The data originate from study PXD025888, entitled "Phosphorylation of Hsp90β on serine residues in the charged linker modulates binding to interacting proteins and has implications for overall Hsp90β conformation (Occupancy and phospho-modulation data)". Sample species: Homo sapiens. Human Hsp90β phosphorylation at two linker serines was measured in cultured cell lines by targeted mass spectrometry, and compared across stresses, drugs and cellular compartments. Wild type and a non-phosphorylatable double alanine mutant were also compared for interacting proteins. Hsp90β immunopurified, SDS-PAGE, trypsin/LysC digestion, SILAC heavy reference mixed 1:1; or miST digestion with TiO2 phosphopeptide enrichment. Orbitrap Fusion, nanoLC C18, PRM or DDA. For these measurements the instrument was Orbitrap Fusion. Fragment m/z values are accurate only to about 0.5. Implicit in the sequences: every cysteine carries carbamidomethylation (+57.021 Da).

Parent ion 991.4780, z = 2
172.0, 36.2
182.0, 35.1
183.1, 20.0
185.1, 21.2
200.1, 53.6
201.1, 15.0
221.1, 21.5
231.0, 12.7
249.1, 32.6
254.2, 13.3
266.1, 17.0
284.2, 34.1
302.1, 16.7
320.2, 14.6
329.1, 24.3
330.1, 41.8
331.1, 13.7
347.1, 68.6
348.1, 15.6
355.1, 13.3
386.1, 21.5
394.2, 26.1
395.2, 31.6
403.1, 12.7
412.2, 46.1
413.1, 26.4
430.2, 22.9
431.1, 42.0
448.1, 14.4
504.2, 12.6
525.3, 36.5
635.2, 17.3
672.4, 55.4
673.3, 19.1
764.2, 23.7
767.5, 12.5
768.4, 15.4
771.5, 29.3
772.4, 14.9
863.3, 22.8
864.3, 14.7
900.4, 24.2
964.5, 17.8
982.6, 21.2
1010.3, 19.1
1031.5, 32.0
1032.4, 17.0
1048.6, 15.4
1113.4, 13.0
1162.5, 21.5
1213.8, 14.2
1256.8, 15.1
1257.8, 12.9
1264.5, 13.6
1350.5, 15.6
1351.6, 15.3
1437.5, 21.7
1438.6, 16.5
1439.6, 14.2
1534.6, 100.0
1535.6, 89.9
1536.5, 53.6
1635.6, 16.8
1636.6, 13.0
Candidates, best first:
- QAFTPSSTMMEVFLQEK[+8.0142] 99%
Modified residues: a heavy SILAC label on K17
Elemental formula: C81[13C]6H136N18[15N]2O28S2
Calculated monoisotopic mass: 1980.9416 Da
Mass error: -0.1 ppm
Intensity explained: 65%
Bonds covered: 13 of 16
Taxon: Homo sapiens
Fragment matches: a2 (172.0) | b2-18 (182.0) | b2 (200.1) | y2-18 (266.1) | y2 (284.2) | b3-18 (329.1) | b3-17 (330.1) | b3 (347.1) | y3-18 (394.2) | y3-17 (395.2) | y3 (412.2) | b4-18 (430.2) | b4-17 (431.1) | b4 (448.1) | y4 (525.3) | y5 (672.4) | y5 isotope (673.3) | y6 (771.5) | y6 isotope (772.4) | y7 (900.4) | parent-18^2 (982.6) | y8 (1031.5) | y8 isotope (1032.4) | y9 (1162.5) | y11 (1350.5) | y11 isotope (1351.6) | y12 (1437.5) | y12 isotope (1438.6) | y13 (1534.6) | y13 isotope (1535.6) | y14 (1635.6) | y14 isotope (1636.6)